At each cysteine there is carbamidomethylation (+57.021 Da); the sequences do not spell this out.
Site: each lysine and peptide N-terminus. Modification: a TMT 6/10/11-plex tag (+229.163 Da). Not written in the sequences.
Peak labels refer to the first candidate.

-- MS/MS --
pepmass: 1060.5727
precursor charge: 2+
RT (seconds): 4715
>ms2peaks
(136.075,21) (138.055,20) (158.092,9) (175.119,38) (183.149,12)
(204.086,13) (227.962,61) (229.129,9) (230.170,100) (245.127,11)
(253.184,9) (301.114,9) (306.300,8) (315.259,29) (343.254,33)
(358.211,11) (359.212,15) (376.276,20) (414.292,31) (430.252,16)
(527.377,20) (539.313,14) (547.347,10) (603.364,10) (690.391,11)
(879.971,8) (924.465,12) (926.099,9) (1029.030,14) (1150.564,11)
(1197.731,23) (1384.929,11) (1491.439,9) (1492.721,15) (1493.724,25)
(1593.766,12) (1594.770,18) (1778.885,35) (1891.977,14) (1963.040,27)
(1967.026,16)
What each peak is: 175.119 -> y1+ +R, 603.364 -> y5+, 690.391 -> y6+ +S, 1150.564 -> y10+, 1492.721 -> y14+, 1593.766 -> y15+ +T, 343.254 -> b1+ +I, 414.292 -> b2+ +A, 527.377 -> b3+ +L, 158.092 -> y1-NH3+, 229.129 -> y2-NH3+, 315.259 -> a1+, 358.211 -> int PFI, 230.170 -> cleaved tag, 1493.724 -> y14+ M+1, 1594.770 -> y15+ M+1
First choice: IALTGGVENMSQSPFIAR
Match probability: 0.90
Mods: only the fixed ones | Chemical formula: C90[13C]4H155N24[15N]O28S | Theoretical neutral mass: 2119.1299 Da | Precursor error: +0.5 ppm | Backbone bonds with an ion: 8 of 17 | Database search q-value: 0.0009 | From protein: HL08109p (Acaa, Q9VL70) | Measured neutral mass: 2119.131 Da

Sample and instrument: The sample comes from Drosophila melanogaster. Conditions of this sample: material: embryos; time: 18-24 h after egg laying; extract: anti-HA immunoprecipitation; mixed conditions: BRWD3-HA IP and Oregon-R control IP, 3 replicates each. Enzyme used for proteolysis: trypsin. Mass spectrometer Orbitrap Fusion, fragmentation HCD.